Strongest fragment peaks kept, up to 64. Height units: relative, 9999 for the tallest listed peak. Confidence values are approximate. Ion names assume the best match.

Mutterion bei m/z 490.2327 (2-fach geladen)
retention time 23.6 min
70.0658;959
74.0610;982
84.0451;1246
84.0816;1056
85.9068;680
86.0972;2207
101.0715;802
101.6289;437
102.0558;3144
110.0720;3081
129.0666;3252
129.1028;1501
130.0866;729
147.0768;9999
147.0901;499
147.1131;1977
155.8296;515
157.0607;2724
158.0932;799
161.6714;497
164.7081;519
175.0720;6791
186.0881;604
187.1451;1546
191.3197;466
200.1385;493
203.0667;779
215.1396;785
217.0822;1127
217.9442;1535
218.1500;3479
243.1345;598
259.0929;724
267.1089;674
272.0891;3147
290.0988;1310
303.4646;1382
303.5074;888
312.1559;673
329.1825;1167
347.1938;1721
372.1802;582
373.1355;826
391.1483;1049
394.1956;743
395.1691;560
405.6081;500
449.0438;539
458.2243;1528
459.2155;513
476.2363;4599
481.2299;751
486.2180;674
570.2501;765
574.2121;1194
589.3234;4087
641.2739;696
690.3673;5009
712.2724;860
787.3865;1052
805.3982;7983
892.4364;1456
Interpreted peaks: 147.1131 (y1 +K), 218.1500 (y2 +A), 347.1938 (y3 +E), 476.2363 (y4 +E), 589.3234 (y5 +I), 690.3673 (y6 +T), 805.3982 (y7 +D), 892.4364 (y8 +S), 175.0720 (b2 +SS), 290.0988 (b3 +D), 391.1483 (b4 +T), 129.1028 (y1-H2O), 130.0866 (y1-NH3), 200.1385 (y2-H2O), 329.1825 (y3-H2O), 458.2243 (y4-H2O), 459.2155 (y4-NH3), 787.3865 (y7-H2O), 394.1956 (y7-H2O^2+), 157.0607 (b2-H2O), 272.0891 (b3-H2O), 373.1355 (b4-H2O), 486.2180 (b5-H2O), 147.0768 (a2), 481.2299 (precursor-H2O^2+), 187.1451 (int. TI-CO), 203.0667 (int. SD), 215.1396 (int. TI), 217.0822 (int. DT), 243.1345 (int. IE), 259.0929 (int. EE), 372.1802 (int. IEE), 74.0610 (imm(T)), 84.0451 (imm(E-H2O)), 84.0816 (imm(K-NH3)), 86.0972 (imm(L/I)), 102.0558 (imm(E))
Likeliest peptide: SSDTIEEAK
Confidence: almost certain
Competing matches: none close
Chemical formula: C39H66N10O19
Precursor error: +0.3 ppm
Explained intensity: 77%
Cleavages seen: 8 of 8
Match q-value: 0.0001
Stretches of unproven order: none

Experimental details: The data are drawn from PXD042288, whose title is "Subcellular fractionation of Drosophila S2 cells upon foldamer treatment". The analysed material came from Drosophila melanogaster. Experimental condition: material: cultured cells; medium: Schneider's Drosophila medium; time: 48 h. Proteolytic enzyme: trypsin. Acquisition: HCD on Q Exactive HF.